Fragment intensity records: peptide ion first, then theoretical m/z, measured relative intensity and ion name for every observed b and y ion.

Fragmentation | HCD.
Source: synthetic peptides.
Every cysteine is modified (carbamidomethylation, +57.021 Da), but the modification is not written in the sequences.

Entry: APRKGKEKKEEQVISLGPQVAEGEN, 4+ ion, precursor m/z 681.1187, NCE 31
133.061 (65%) [y1]; 262.103 (6%) [y2]; 319.125 (16%) [y3]; 319.708 (1%) [b6^2+]; 384.230 (1%) [b7^2+]; 448.167 (11%) [y4]
448.277 (2%) [b8^2+]; 470.600 (2%) [b12^3+]; 503.623 (13%) [b13^3+]; 512.325 (2%) [b9^2+]; 519.205 (11%) [y5]; 541.318 (18%) [b14^3+]
570.328 (14%) [b15^3+]; 608.023 (17%) [b16^3+]; 618.273 (3%) [y6]; 627.030 (63%) [b17^3+]; 641.367 (3%) [b11^2+]; 659.381 (11%) [b18^3+]
702.067 (100%) [b19^3+]; 705.397 (5%) [b12^2+]; 735.090 (48%) [b20^3+]; 754.931 (17%) [b13^2+]; 758.769 (25%) [b21^3+]; 767.452 (2%) [b7]
801.783 (15%) [b22^3+]; 811.473 (24%) [b14^2+]; 820.790 (6%) [b23^3+]; 843.384 (4%) [y8]; 854.989 (16%) [b15^2+]; 863.805 (6%) [b24^3+]
900.406 (3%) [y9]; 911.531 (30%) [b16^2+]; 940.042 (36%) [b17^2+]; 988.568 (2%) [b18^2+]; 1052.597 (20%) [b19^2+]; 1102.131 (4%) [b20^2+]
1137.650 (1%) [b21^2+]

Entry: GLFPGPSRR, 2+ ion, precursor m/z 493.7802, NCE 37
171.113 (21%) [b2]; 175.119 (41%) [y1]; 258.156 (6%) [y4^2+]; 286.667 (5%) [y5^2+]; 318.181 (4%) [b3]; 335.193 (100%) [y6^2+]
408.727 (29%) [y7^2+]; 465.269 (3%) [y8^2+]; 515.305 (5%) [y4]; 572.326 (11%) [y5]; 669.379 (36%) [y6]; 812.441 (4%) [b8]
816.448 (3%) [y7]

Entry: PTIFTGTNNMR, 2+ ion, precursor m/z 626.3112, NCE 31
175.119 (5%) [y1]; 199.108 (54%) [b2]; 306.159 (2%) [y2]; 312.192 (23%) [b3]; 397.185 (1%) [y7^2+]; 420.202 (2%) [y3]
459.260 (7%) [b4]; 470.719 (3%) [y8^2+]; 527.261 (1%) [y9^2+]; 534.245 (5%) [y4]; 560.308 (2%) [b5]; 635.293 (7%) [y5]
692.314 (50%) [y6]; 793.362 (75%) [y7]; 940.431 (100%) [y8]; 1053.515 (50%) [y9]; 1154.562 (25%) [y10]

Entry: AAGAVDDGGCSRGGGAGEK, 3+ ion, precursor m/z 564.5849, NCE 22
143.081 (21%) [b2]; 200.103 (13%) [b3]; 271.140 (28%) [b4]; 370.208 (16%) [b5]; 546.746 (7%) [y12^2+]; 604.260 (10%) [y13^2+]
661.773 (84%) [y14^2+]; 711.307 (77%) [y15^2+]; 746.826 (12%) [y16^2+]; 775.337 (100%) [y17^2+]; 810.855 (3%) [y18^2+]

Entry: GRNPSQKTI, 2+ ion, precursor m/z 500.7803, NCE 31
132.102 (10%) [y1]; 214.130 (6%) [b2]; 233.150 (39%) [y2]; 328.173 (19%) [b3]; 361.245 (13%) [y3]; 384.709 (7%) [b7^2+]
435.233 (95%) [b8^2+]; 512.258 (30%) [b5]; 640.316 (100%) [b6]; 673.388 (5%) [y6]; 768.411 (94%) [b7]

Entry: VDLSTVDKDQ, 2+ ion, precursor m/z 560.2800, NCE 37
147.076 (13%) [y1]; 215.103 (100%) [b2]; 262.103 (19%) [y2]; 302.650 (2%) [y5^2+]; 328.187 (15%) [b3]; 390.198 (54%) [y3]
415.219 (4%) [b4]; 453.232 (1%) [y8^2+]; 505.225 (73%) [y4]; 516.266 (4%) [b5]; 604.294 (30%) [y5]; 705.341 (24%) [y6]
792.373 (31%) [y7]; 905.457 (7%) [y8]; 973.484 (1%) [b9]; 1020.484 (7%) [y9]

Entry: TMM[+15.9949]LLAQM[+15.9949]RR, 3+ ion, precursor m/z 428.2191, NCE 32
175.119 (100%) [y1]; 233.095 (28%) [b2]; 303.661 (4%) [y4^2+]; 331.220 (5%) [y2]; 339.179 (13%) [y5^2+]; 380.131 (6%) [b3]
395.721 (46%) [y6^2+]; 452.263 (87%) [y7^2+]; 525.781 (96%) [y8^2+]; 591.301 (26%) [y9^2+]

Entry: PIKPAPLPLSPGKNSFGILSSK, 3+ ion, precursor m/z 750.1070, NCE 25
147.113 (2%) [y1]; 161.092 (1%) [y3^2+]; 211.144 (21%) [b2]; 234.145 (2%) [y2]; 321.177 (3%) [y3]; 339.239 (21%) [b3]
359.237 (1%) [b7^2+]; 434.261 (2%) [y4]; 436.292 (1%) [b4]; 464.305 (2%) [b9^2+]; 507.329 (3%) [b5]; 507.821 (2%) [b10^2+]
604.366 (1%) [y6]; 617.843 (15%) [y12^2+]; 648.906 (2%) [b13^2+]; 661.359 (4%) [y13^2+]; 717.466 (4%) [b7]; 766.428 (6%) [y15^2+]
871.496 (11%) [y17^2+]; 907.015 (3%) [y18^2+]; 908.030 (3%) [b18^2+]; 952.510 (4%) [y9]; 955.541 (100%) [y19^2+]; 964.572 (1%) [b19^2+]
1014.635 (4%) [b10]; 1019.588 (11%) [y20^2+]; 1234.679 (5%) [y12]; 1321.711 (2%) [y13]; 1531.848 (1%) [y15]

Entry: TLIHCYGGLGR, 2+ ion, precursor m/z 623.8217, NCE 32
175.119 (4%) [y1]; 215.139 (45%) [b2]; 232.140 (3%) [y2]; 328.223 (3%) [b3]; 345.224 (1%) [y3]; 391.684 (1%) [y7^2+]
402.246 (2%) [y4]; 451.713 (1%) [b8^2+]; 459.267 (14%) [y5]; 460.214 (100%) [y8^2+]; 465.282 (9%) [b4]; 508.255 (1%) [b9^2+]
516.756 (34%) [y9^2+]; 573.298 (5%) [y10^2+]; 622.331 (32%) [y6]; 625.313 (4%) [b5]; 782.361 (80%) [y7]; 788.376 (1%) [b6]
845.397 (1%) [b7]; 902.419 (3%) [b8]; 919.420 (63%) [y8]; 1015.503 (2%) [b9]; 1032.504 (20%) [y9]; 1072.524 (1%) [b10]

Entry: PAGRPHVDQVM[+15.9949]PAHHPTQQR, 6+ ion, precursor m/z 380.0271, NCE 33
169.097 (13%) [b2]; 175.119 (31%) [y1]; 277.480 (21%) [b8^3+]; 303.178 (20%) [y2]; 308.669 (35%) [b6^2+]; 315.172 (18%) [y5^2+]
358.204 (8%) [b7^2+]; 382.220 (7%) [b4]; 383.701 (12%) [y6^2+]; 415.717 (65%) [b8^2+]; 431.236 (26%) [y3]; 452.231 (9%) [y7^2+]
479.746 (99%) [b9^2+]; 529.281 (19%) [b10^2+]; 532.284 (30%) [y4]; 536.276 (12%) [y9^2+]; 616.331 (13%) [b6]; 629.337 (100%) [y5]
766.395 (25%) [y6]; 830.427 (11%) [b8]

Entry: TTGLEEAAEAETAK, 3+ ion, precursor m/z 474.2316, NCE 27
147.113 (41%) [y1]; 203.103 (45%) [b2]; 502.251 (46%) [b5]; 519.277 (68%) [y5]; 631.293 (100%) [b6]; 648.320 (48%) [y6]
702.330 (95%) [b7]; 719.357 (28%) [y7]; 773.368 (24%) [b8]